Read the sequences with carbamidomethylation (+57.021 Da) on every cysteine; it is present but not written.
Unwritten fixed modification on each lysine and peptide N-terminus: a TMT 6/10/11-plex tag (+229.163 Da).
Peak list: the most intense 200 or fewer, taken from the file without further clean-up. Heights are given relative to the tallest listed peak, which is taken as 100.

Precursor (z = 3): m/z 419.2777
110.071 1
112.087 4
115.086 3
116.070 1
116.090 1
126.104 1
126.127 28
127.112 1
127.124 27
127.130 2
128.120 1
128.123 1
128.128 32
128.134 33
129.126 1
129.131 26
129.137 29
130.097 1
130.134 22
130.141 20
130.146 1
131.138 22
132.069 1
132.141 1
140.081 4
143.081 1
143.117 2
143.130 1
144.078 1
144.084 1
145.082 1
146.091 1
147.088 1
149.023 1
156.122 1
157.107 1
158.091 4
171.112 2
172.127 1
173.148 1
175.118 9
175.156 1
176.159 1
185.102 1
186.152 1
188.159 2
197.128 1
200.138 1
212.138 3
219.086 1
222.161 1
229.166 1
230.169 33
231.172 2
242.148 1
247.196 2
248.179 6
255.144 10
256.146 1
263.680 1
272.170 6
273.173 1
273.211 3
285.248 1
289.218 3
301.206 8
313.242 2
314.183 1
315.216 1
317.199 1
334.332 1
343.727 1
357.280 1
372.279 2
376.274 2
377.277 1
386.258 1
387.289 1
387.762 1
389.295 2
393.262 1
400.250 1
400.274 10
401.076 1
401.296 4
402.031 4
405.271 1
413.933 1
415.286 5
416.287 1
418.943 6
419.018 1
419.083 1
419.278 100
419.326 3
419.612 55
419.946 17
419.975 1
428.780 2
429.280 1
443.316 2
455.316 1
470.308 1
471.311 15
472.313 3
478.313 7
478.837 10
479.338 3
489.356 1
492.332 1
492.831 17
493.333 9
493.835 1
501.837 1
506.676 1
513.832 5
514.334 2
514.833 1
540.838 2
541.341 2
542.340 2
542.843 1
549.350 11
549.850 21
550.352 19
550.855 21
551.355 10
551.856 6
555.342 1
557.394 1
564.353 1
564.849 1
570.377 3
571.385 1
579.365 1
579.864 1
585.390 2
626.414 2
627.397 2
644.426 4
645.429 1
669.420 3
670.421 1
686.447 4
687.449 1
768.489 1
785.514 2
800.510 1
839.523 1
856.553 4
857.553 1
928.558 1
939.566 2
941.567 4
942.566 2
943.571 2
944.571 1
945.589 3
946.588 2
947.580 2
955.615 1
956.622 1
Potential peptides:
- AVAVGKPR - 0.99
Modified residues: only the fixed ones
Elemental formula: C51[13C]8H104N14[15N]2O13
Calculated monoisotopic mass: 1254.8178 Da
Error: -5.2 ppm
Share of listed intensity explained: 72%
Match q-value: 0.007
Source protein: Serine/threonine-protein phosphatase PGAM5, mitochondrial (Pgam5, Q8BX10)
Position in protein: 25-32
Precursor neutral mass: 1254.811 Da
Cleavage: one end was not made by the enzyme
What each peak is:
112.087  imm(R-17)
126.127  reporter
127.124  reporter
127.130  reporter
128.123  reporter
128.128  reporter
128.134  reporter
129.126  reporter
129.131  reporter
129.137  reporter
130.134  reporter
130.141  reporter
130.146  reporter
131.138  reporter
132.141  reporter+i
157.107  y1-18
158.091  y1-17
175.118  y1
230.169  cleaved tag
231.172  cleaved tag+i
255.144  y2-17
256.146  y2-17+i
272.170  y2
273.173  y2+i
273.211  a1
301.206  b1
315.216  y3(2+)
343.727  y4(2+)
372.279  a2
393.262  y5(2+)
400.274  b2
419.278  precursor(3+)
419.612  precursor(3+)+i
419.946  precursor(3+)+2i
428.780  y6(2+)
429.280  y6(2+)+i
443.316  a3
471.311  b3
472.313  b3+i
478.313  y7(2+)
492.831  b6(2+)
493.333  b6(2+)+i
493.835  b6(2+)+2i
570.377  b4
571.385  b4+i
585.390  internal-AVGK
627.397  b5
669.420  y4-17
670.421  y4-17+i
686.447  y4
687.449  y4+i
768.489  y5-17
785.514  y5
839.523  y6-17
856.553  y6
857.553  y6+i
955.615  y7
956.622  y7+i

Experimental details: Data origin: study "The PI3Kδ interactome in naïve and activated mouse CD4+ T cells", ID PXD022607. Source species: Mus musculus. Recorded for this sample: material: CD4+ T cell blasts; extract: streptavidin affinity purification; mixed: p110δ-AviTag vs control pull-down, unstimulated vs TCR-stimulated. Digestion protease: trypsin. The instrument in this experiment was Q Exactive Plus; ions were fragmented by HCD.